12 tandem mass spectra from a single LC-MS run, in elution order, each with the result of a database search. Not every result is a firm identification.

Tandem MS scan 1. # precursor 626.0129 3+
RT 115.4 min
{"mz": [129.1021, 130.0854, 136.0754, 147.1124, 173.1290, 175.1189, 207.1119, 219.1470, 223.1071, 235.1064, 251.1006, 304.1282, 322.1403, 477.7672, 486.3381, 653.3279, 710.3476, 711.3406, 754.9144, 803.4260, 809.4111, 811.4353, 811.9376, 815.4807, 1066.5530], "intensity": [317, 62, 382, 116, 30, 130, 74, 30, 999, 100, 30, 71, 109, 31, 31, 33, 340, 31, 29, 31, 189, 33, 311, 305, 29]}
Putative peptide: KRADIPSVSLVGYTNAGK (good)
Chemical formula: C82H138N24O26
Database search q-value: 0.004
Source protein: GTPase HflX (hflX, Q88DD4)
Location: 194-211
Protein's organism: Pseudomonas putida
Annotation: 147.1124 y1; 653.3279 y6; 710.3476 y7; 809.4111 y8; 477.7672 b9^2; 129.1021 y1-H2O; 130.0854 y1-NH3; 304.1282 internal-GYT-H2O; 322.1403 internal-GYT; 136.0754 imm Y

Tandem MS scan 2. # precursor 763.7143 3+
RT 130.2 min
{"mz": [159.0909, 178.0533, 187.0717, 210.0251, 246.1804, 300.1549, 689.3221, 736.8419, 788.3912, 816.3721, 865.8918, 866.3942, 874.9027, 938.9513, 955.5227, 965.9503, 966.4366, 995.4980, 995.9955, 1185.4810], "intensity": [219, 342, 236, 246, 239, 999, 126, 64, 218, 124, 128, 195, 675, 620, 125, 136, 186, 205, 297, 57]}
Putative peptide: DAIIKFEGC(cam)YHGHSDSLLVK (good)
Chemical formula: C102H157N27O31S
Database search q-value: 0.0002
Source protein: Glutamate-1-semialdehyde 2,1-aminomutase (hemL, Q88DP0)
Location: 133-152
Protein's organism: Pseudomonas putida
Annotation: 246.1804 y2; 955.5227 y9; 736.8419 y13^2; 874.9027 y15^2; 938.9513 y16^2; 995.4980 y17^2; 187.0717 b2; 300.1549 b3; 865.8918 b15^2; 965.9503 b17^2; 866.3942 y15-NH3^2; 995.9955 y17^2+i

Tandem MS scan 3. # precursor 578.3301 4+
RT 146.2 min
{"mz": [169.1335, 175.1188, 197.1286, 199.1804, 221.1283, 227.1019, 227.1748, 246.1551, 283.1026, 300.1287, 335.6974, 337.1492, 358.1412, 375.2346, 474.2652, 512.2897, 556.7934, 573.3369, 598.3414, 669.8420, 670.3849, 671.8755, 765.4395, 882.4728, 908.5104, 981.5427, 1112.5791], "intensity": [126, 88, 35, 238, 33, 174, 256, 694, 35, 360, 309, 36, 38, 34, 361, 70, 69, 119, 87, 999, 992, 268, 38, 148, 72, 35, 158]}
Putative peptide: ILINKGERDGVFLGQPVLDAR (good)
Chemical formula: C103H172N30O30
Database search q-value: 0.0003
Source protein: Cell shape-determining protein MreC (mreC, Q88PB6)
Location: 117-137
Protein's organism: Pseudomonas putida
Annotation: 175.1188 y1; 246.1551 y2; 474.2652 y4; 573.3369 y5; 670.3849 y6; 335.6974 y6^2; 227.1748 b2; 598.3414 b11^2; 671.8755 b12^2; 199.1804 a2; 169.1335 internal-PV-CO; 197.1286 internal-PV

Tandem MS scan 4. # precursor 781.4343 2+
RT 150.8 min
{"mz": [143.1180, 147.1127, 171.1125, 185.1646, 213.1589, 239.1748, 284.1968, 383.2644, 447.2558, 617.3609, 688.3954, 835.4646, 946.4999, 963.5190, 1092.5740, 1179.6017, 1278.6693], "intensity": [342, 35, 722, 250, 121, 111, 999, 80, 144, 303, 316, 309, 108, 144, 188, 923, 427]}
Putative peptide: AVIVSEQFAGLNSVK (fair); alternatively AVLVSEQFAGLNSVK (speculative)
Annotation (first sequence): 147.1127 y1; 447.2558 y4; 617.3609 y6; 688.3954 y7; 835.4646 y8; 963.5190 y9; 1092.5740 y10; 1179.6017 y11; 1278.6693 y12; 171.1125 b2; 284.1968 b3; 383.2644 b4; 946.4999 y9-NH3; 143.1180 a2; 185.1646 internal-VI-CO; 213.1589 internal-VI

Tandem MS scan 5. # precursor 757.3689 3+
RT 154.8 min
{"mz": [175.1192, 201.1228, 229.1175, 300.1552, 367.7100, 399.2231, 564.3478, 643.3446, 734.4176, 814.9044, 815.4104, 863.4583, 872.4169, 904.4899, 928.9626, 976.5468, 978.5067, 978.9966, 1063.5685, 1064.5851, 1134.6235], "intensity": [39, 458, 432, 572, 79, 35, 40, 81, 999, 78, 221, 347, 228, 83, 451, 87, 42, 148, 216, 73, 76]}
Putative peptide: DIAVSSGSAC(cam)TSASLEPSYVLR (tentative); alternatively DLAVSSGSAC(cam)TSASLEPSYVLR (tentative)
Annotation (first sequence): 175.1192 y1; 734.4176 y6; 367.7100 y6^2; 863.4583 y7; 976.5468 y8; 1063.5685 y9; 1134.6235 y10; 229.1175 b2; 300.1552 b3; 399.2231 b4; 201.1228 a2

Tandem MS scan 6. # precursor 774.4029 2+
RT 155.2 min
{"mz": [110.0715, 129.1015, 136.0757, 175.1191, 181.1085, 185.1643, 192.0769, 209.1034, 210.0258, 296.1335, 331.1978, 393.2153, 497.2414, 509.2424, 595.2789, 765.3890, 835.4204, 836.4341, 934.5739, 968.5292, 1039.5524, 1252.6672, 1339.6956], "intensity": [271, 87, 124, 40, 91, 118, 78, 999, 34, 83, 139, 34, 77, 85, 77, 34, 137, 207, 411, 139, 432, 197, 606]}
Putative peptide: AHSNVAFLLGEAYR (good)
Chemical formula: C70H106N20O20
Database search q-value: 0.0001
Source protein: Esterified fatty acid cis/trans isomerase (cti, Q88KB4)
Location: 660-673
Protein's organism: Pseudomonas putida
Annotation: 175.1191 y1; 595.2789 y5; 968.5292 y8; 1039.5524 y9; 1252.6672 y11; 1339.6956 y12; 209.1034 b2; 296.1335 b3; 509.2424 b5; 181.1085 a2; 765.3890 precursor-H2O^2; 110.0715 imm H; 136.0757 imm Y

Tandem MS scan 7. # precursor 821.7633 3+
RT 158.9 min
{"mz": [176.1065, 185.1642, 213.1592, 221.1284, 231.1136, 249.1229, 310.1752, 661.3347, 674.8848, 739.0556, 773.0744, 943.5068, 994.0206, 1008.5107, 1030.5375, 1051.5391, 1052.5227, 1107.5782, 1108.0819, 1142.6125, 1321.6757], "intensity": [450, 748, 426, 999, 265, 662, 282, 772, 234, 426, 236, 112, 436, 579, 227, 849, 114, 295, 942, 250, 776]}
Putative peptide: FTLDTSVKIHPESNTALEGLYK (good)
Chemical formula: C111H175N27O36
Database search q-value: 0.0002
Source protein: Aminopeptidase N (pepN, Q88LB8)
Location: 96-117
Protein's organism: Pseudomonas putida
Annotation: 310.1752 y2; 661.3347 y12^2; 943.5068 y17^2; 994.0206 y18^2; 1051.5391 y19^2; 1108.0819 y20^2; 739.0556 y20^3; 249.1229 b2; 1142.6125 b10; 231.1136 b2-H2O; 221.1284 a2

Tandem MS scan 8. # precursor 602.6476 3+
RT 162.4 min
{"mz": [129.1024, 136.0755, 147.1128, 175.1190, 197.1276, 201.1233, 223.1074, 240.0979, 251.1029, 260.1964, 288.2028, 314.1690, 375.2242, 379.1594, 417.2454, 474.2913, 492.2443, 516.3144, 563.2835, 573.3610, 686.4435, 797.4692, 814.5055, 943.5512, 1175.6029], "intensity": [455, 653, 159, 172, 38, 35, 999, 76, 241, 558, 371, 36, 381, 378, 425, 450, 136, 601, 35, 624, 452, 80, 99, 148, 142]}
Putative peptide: SYQLADGQEQLVVDLK (firm)
Chemical formula: C79H128N20O28
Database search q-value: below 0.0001
Source protein: Membrane protein insertase YidC (yidC, P0A140)
Location: 159-174
Protein's organism: Pseudomonas putida
Annotation: 147.1128 y1; 260.1964 y2; 375.2242 y3; 474.2913 y4; 573.3610 y5; 686.4435 y6; 814.5055 y7; 943.5512 y8; 251.1029 b2; 379.1594 b3; 492.2443 b4; 563.2835 b5; 129.1024 y1-H2O; 797.4692 y7-NH3; 223.1074 a2; 314.1690 internal-VVD; 136.0755 imm Y

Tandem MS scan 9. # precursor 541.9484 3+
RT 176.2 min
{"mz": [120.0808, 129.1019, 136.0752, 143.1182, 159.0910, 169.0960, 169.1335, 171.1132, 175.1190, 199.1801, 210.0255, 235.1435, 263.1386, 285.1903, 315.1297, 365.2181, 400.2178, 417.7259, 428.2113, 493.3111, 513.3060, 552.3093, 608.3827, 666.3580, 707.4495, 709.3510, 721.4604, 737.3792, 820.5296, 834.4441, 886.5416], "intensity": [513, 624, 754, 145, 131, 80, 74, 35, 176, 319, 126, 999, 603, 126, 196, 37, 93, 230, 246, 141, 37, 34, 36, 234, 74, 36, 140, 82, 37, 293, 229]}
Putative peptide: LINMGGGFPANYITR (good)
Chemical formula: C73H114N20O20S
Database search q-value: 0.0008
Source protein: ornithine decarboxylase (speC, Q88PI6)
Location: 221-235
Protein's organism: Pseudomonas putida
Annotation: 175.1190 y1; 552.3093 y4; 666.3580 y5; 834.4441 y7; 417.7259 y7^2; 199.1801 a2; 120.0808 imm F; 136.0752 imm Y

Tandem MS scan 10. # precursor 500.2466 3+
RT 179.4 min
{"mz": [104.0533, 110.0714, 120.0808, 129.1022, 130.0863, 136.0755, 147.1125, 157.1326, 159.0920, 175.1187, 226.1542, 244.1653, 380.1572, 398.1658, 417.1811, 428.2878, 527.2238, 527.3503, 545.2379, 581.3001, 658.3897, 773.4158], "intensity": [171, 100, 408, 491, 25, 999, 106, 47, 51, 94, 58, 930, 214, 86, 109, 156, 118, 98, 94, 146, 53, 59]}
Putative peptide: EGAGTFYDMVAIPK (good)
Chemical formula: C68H103N15O21S
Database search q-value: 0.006
Source protein: Spermidine/putrescine ABC transporter-periplasmic subunit (spuD, Q88CJ9)
Location: 266-279
Protein's organism: Pseudomonas putida
Annotation: 147.1125 y1; 244.1653 y2; 428.2878 y4; 527.3503 y5; 658.3897 y6; 773.4158 y7; 129.1022 y1-H2O; 130.0863 y1-NH3; 226.1542 y2-H2O; 398.1658 b5-H2O; 545.2379 b6-H2O; 417.1811 internal-DMVA; 104.0533 imm M; 120.0808 imm F; 136.0755 imm Y

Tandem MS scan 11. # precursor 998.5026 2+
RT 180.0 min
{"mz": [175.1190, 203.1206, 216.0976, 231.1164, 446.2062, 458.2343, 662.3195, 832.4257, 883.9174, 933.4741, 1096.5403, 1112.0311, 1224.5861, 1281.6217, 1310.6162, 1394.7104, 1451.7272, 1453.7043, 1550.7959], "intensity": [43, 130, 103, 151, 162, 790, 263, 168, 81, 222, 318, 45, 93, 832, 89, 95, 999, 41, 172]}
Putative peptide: VMSQVGLGQYTGLGFPGER (firm)
Chemical formula: C88H138N24O27S
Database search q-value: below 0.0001
Source protein: Peptidoglycan D,D-transpeptidase FtsI (ftsI, Q88N82)
Location: 368-386
Protein's organism: Pseudomonas putida
Annotation: 175.1190 y1; 458.2343 y4; 662.3195 y6; 832.4257 y8; 933.4741 y9; 1096.5403 y10; 1224.5861 y11; 1281.6217 y12; 1394.7104 y13; 1451.7272 y14; 1550.7959 y15; 231.1164 b2; 446.2062 b4; 203.1206 a2; 216.0976 internal-SQ

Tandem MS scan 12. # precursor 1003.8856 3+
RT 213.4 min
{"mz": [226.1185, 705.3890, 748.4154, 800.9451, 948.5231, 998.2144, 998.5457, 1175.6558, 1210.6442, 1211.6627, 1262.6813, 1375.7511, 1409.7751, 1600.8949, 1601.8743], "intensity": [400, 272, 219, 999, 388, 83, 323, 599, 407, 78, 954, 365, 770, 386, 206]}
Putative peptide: ALGELNLRDLDKAPQLSGGLSIAQFNLR (good)
Chemical formula: C132H221N39O41
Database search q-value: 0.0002
Source protein: AsmA domain-containing protein (PP_0287, Q88R47)
Location: 294-321
Protein's organism: Pseudomonas putida
Annotation: 748.4154 y6; 948.5231 y8; 1175.6558 y11; 1262.6813 y12; 1375.7511 y13; 1600.8949 y15; 800.9451 y15^2; 1210.6442 b11; 1409.7751 b13; 705.3890 b13^2; 998.2144 precursor-NH3^3; 226.1185 internal-PQ

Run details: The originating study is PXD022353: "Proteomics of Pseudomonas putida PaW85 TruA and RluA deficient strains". Sampled organism(s): Pseudomonas putida KT2440. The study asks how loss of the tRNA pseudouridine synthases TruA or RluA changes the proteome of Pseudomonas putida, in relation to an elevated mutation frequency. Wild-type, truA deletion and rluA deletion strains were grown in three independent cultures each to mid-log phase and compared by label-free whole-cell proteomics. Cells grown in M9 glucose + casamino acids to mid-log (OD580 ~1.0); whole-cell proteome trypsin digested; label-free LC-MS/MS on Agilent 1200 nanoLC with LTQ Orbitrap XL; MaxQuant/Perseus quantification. Recorded for this sample: strain: PaW85 (KT2440 isogenic); material: whole cells; genotype: rluA deletion; medium: M9 glucose + casamino acids; time: mid-log phase. The protease here was trypsin. Which instrument? LTQ Orbitrap XL.